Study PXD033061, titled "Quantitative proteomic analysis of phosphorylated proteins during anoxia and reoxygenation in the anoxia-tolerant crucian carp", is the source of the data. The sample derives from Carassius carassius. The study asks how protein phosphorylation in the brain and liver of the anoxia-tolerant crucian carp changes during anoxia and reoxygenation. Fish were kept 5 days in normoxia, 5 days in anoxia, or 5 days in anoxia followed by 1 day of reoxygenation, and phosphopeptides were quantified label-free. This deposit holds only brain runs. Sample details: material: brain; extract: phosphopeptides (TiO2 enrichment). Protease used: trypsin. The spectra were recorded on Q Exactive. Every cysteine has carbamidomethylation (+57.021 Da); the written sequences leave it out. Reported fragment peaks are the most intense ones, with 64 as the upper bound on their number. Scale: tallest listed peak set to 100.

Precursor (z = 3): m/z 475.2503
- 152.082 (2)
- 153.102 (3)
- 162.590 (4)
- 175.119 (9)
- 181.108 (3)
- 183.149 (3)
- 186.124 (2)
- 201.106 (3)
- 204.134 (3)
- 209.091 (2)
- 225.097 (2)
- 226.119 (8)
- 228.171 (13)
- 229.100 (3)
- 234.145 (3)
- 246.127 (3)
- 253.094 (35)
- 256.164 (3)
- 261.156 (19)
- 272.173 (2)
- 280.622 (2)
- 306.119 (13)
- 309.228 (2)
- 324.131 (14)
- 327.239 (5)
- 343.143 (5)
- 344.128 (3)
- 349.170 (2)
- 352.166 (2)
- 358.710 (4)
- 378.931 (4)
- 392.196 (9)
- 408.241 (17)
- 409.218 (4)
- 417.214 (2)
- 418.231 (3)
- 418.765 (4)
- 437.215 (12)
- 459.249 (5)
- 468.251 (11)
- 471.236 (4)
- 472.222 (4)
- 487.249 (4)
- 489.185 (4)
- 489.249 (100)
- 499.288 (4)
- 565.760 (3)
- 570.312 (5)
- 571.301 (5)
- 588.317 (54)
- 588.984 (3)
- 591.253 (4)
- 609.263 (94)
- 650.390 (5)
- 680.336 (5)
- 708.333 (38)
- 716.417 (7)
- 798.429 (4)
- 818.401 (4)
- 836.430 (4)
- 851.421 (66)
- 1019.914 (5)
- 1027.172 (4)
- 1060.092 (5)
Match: HDAIGDVKVPMNK (99%)
Modifications: none | Formula: C61H102N18O19S | Error: +0.1 ppm | Intensity explained: 71% | Cleavages seen: 9 of 12 | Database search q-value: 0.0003
Marked peaks:
- 152.082 (2) n/a
- 153.102 (3) n/a
- 162.590 (4) n/a
- 175.119 (9) n/a
- 181.108 (3) n/a
- 183.149 (3) n/a
- 186.124 (2) n/a
- 201.106 (3) internal PM-CO
- 204.134 (3) n/a
- 209.091 (2) n/a
- 225.097 (2) a2
- 226.119 (8) n/a
- 228.171 (13) internal VK
- 229.100 (3) internal PM
- 234.145 (3) n/a
- 246.127 (3) n/a
- 253.094 (35) b2
- 256.164 (3) n/a
- 261.156 (19) y2
- 272.173 (2) n/a
- 280.622 (2) n/a
- 306.119 (13) b3-H2O
- 309.228 (2) n/a
- 324.131 (14) b3
- 327.239 (5) internal VKV
- 343.143 (5) internal PMN
- 344.128 (3) n/a
- 349.170 (2) n/a
- 352.166 (2) n/a
- 358.710 (4) y6^2+
- 378.931 (4) n/a
- 392.196 (9) y3
- 408.241 (17) y7^2+
- 409.218 (4) a4
- 417.214 (2) n/a
- 418.231 (3) n/a
- 418.765 (4) n/a
- 437.215 (12) b4
- 459.249 (5) b9-H2O^2+
- 468.251 (11) b9^2+
- 471.236 (4) y4-H2O
- 472.222 (4) y4-NH3
- 487.249 (4) n/a
- 489.185 (4) n/a
- 489.249 (100) y4
- 499.288 (4) n/a
- 565.760 (3) n/a
- 570.312 (5) n/a
- 571.301 (5) n/a
- 588.317 (54) y5
- 588.984 (3) n/a
- 591.253 (4) b6-H2O
- 609.263 (94) b6
- 650.390 (5) n/a
- 680.336 (5) a7
- 708.333 (38) b7
- 716.417 (7) y6
- 798.429 (4) n/a
- 818.401 (4) n/a
- 836.430 (4) b8
- 851.421 (66) n/a
- 1019.914 (5) n/a
- 1027.172 (4) n/a
- 1060.092 (5) n/a